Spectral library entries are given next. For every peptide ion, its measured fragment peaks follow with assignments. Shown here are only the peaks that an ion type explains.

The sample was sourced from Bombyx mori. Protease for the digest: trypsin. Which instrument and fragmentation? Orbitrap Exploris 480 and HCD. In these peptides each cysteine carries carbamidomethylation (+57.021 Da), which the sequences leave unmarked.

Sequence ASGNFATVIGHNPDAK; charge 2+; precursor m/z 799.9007
#1 159.077  24 = b2
#2 172.072  12 = internal GN
#3 198.088  14 = b3-H2O
#4 218.150  63 = y2
#5 252.110  12 = internal HN
#6 259.104  21 = internal SGN
#7 262.119  10 = internal NF
#8 302.145  15 = a4
#9 309.132  18 = internal GHN
#10 319.138  10 = internal GNF
#11 330.142  33 = b4
#12 406.175  11 = internal SGNF
#13 422.216  22 = internal IGHN
#14 430.231  77 = y4
#15 449.215  19 = a5
#16 459.198  12 = b5-H2O
#17 460.184  23 = b5-NH3
#18 477.211  36 = b5
#19 531.218  12 = b6-NH3
#20 544.275  45 = y5
#21 548.245  11 = b6
#22 631.287  12 = b7-H2O
#23 632.275  9 = b7-NH3
#24 681.334  27 = y6
#25 730.353  11 = b8-H2O
#26 738.354  100 = y7
#27 764.388  11 = y15^2
#28 791.396  10 = precursor-NH3^2
#29 834.417  15 = y8-NH3
#30 851.440  87 = y8
#31 950.508  48 = y9
#32 1051.556  89 = y10
#33 1104.587  12 = y11-H2O
#34 1105.564  9 = y11-NH3
#35 1122.593  76 = y11
#36 1169.569  13 = b12
#37 1269.667  21 = y12
#38 1381.652  9 = b14
Confidence: 99%

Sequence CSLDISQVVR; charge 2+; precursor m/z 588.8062
#1 133.044  33 = a1
#2 175.120  100 = y1
#3 220.075  42 = a2
#4 230.060  18 = b2-H2O
#5 248.071  37 = b2
#6 343.146  25 = b3-H2O
#7 361.156  18 = b3
#8 476.182  16 = b4
#9 701.428  56 = y6
#10 816.459  88 = y7
#11 929.538  51 = y8
#12 1016.581  18 = y9
Confidence: 99%